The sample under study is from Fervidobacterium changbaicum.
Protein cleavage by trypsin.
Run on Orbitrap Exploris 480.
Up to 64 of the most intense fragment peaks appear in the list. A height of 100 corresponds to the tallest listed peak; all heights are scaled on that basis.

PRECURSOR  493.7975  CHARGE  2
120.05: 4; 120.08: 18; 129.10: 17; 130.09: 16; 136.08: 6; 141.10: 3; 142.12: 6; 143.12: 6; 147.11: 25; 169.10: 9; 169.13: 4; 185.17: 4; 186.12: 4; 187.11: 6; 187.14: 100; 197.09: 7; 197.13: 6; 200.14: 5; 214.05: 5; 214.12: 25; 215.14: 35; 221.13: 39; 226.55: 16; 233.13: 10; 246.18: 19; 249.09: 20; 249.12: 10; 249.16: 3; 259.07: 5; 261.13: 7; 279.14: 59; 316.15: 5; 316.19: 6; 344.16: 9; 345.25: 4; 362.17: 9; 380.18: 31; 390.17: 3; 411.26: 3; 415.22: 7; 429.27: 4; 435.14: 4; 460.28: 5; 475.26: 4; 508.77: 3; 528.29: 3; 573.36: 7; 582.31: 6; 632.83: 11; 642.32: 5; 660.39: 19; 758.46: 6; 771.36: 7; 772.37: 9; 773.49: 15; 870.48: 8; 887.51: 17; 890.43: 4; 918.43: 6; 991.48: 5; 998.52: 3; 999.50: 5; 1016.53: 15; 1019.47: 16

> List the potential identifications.
VNLSLDVVK (high)

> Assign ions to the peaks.
129.10 → y1-H2O
130.09 → y1-NH3
147.11 → y1
186.12 → a2
197.09 → b2-NH3
214.12 → b2
246.18 → y2
316.15 → internal-SLD
345.25 → y3
415.22 → internal-SLDV
460.28 → y4
573.36 → y5
660.39 → y6

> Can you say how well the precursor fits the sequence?
The error is -0.4 ppm relative to the theoretical m/z of 493.7977.